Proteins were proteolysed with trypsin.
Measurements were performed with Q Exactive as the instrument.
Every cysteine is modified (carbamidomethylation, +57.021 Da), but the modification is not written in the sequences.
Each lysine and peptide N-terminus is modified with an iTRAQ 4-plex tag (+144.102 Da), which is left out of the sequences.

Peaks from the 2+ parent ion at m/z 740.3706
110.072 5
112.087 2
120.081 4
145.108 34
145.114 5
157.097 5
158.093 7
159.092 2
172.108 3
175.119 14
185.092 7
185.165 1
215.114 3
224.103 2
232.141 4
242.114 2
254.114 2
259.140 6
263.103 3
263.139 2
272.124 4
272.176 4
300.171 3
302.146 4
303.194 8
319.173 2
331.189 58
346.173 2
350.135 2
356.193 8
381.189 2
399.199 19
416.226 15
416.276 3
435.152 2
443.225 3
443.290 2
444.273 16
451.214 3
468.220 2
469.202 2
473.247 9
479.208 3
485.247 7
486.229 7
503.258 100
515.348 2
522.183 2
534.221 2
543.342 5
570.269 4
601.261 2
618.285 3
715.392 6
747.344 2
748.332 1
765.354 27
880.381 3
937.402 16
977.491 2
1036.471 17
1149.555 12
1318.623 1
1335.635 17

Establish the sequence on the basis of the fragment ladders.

Taking the precursor at m/z 740.3706 with its charge of 2+, we get a neutral mass of 1478.727 Da.

We read the y series from the C-terminus, starting from water plus a proton (19.018):
y1 175.119: +156.101 = R
y2 232.141: +57.022 = G
y3 319.173: +87.032 = S
y4 416.226: +97.053 = P
y5 503.258: +87.032 = S
y6 618.285: +115.027 = D
y7 765.354: +147.069 = F
y8 880.381: +115.027 = D
y9 937.402: +57.021 = G
y10 1036.471: +99.069 = V
y11 1149.555: +113.084 = L/I
How far from the last y ion to MH+? 330.18 = W with the terminal +144.10

b series, N-terminal end first, starting from the mass of a proton (1.007):
b1 331.189: +330.182 = W with the terminal +144.10
b2 444.273: +113.084 = L/I
b3 543.342: +99.069 = V
b5 715.392: +172.050 = a gap consistent with D + G
b7 977.491: +262.099 = a gap consistent with D + F, or M + M

The peptide that matches is WIVGDFDSPSGR, with a calculated mass of 1478.728 Da. The ladders do not distinguish L from I.

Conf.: secure, 99%
Ions assigned:
mz,ion
175.119,y1
232.141,y2
319.173,y3
416.226,y4
503.258,y5
618.285,y6
765.354,y7
880.381,y8
937.402,y9
469.202,y9++
1036.471,y10
1149.555,y11
331.189,b1
444.273,b2
543.342,b3
715.392,b5
977.491,b7
158.093,y1-NH3
215.114,y2-NH3
302.146,y3-NH3
399.199,y4-NH3
485.247,y5-H2O
486.229,y5-NH3
601.261,y6-NH3
747.344,y7-H2O
748.332,y7-NH3
303.194,a1
416.276,a2
515.348,a3
157.097,internal VG
185.092,internal SP
224.103,internal PSG-H2O
242.114,internal PSG
263.103,internal DF
272.124,internal VGD
350.135,internal FDS
435.152,internal GDFD
112.087,imm(R-NH3)
120.081,imm(F)
159.092,imm(W)
145.108,intact tag